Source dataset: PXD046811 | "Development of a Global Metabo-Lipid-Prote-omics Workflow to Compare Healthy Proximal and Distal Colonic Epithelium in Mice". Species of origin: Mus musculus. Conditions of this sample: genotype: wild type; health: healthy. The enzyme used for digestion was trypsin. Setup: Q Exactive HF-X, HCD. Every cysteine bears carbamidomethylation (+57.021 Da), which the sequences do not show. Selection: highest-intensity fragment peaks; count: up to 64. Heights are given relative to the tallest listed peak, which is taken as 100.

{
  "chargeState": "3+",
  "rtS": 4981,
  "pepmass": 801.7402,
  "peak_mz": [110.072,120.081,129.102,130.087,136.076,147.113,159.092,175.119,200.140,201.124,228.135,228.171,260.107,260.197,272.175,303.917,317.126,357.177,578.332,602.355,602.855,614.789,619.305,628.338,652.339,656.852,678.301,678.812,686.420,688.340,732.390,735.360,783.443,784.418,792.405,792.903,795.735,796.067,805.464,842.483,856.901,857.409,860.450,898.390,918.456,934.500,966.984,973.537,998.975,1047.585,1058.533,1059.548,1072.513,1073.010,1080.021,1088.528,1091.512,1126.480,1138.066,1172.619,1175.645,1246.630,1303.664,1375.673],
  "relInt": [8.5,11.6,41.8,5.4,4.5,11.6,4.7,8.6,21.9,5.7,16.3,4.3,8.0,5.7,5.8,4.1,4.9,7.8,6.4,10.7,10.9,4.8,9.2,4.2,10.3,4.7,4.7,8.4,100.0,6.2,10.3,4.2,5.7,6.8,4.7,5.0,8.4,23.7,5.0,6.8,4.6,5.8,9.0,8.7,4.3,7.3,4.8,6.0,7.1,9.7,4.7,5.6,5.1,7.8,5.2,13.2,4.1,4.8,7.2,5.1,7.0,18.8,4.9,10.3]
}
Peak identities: {"110.072": "imm. H", "120.081": "imm. F", "129.102": "y1-H2O", "130.087": "y1-NH3", "147.113": "y1", "159.092": "imm. W", "228.171": "b2", "260.197": "y2", "357.177": "int(LEN)", "578.332": "y5", "614.789": "b10(2+)", "656.852": "y11(2+)", "735.360": "b12(2+)", "795.735": "precursor-H2O(3+)", "796.067": "precursor-NH3(3+)", "805.464": "y7", "856.901": "b14(2+)", "857.409": "b14(2+) iso1", "934.500": "y8", "966.984": "y16(2+)", "998.975": "b17(2+)", "1047.585": "y9", "1072.513": "b18(2+)", "1073.010": "b18(2+) iso1", "1080.021": "y18-NH3(2+)", "1088.528": "y18(2+)", "1091.512": "b9", "1138.066": "y19(2+)", "1175.645": "y10"}
Rank 1: KVNESTQNW[Trp->Kynurenin]HQLENIGNFIK
Estimated probability: 80%